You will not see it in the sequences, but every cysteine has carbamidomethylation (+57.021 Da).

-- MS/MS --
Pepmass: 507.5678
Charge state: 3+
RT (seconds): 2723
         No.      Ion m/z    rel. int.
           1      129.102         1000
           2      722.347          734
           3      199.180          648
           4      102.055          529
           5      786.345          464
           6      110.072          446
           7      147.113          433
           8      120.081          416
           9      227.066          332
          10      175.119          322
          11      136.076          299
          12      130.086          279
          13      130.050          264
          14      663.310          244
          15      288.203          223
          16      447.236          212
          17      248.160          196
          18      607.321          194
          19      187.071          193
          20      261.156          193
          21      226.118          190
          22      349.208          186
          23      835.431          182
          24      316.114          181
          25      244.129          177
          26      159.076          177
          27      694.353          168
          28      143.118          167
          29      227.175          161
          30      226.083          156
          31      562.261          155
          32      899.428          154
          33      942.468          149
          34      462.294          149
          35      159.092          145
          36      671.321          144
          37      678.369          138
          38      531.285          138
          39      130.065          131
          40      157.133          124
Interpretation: ENEEDKLTDWNK - highly likely, 90%
Theoretical neutral mass: 1519.6791 Da; Mass error: +1.6 ppm; From protein: RNA-binding protein 6 (RBM6, P78332); Species: Homo sapiens; Precursor neutral mass: 1519.682 Da; Residues the ladder does not order: E1-L7
Peak labels:
- y1-H2O+, 129.102
- a1+, 102.055
- y1+, 147.113
- b2-NH3+, 227.066
- y1-NH3+, 130.086
- y5+, 663.310
- y3+, 447.236
- y2+, 261.156
- y2-NH3+, 244.129
- b2-H2O+, 226.083
- y4+, 562.261
- W immonium, 159.092

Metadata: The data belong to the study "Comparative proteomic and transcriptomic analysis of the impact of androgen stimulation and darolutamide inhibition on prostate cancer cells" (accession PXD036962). Origin (species): Homo sapiens. Sample details: strain: VCaP; material: prostate cancer cell line. Enzyme: trypsin. Peptides were fragmented with HCD and the spectra were recorded on Q Exactive Plus.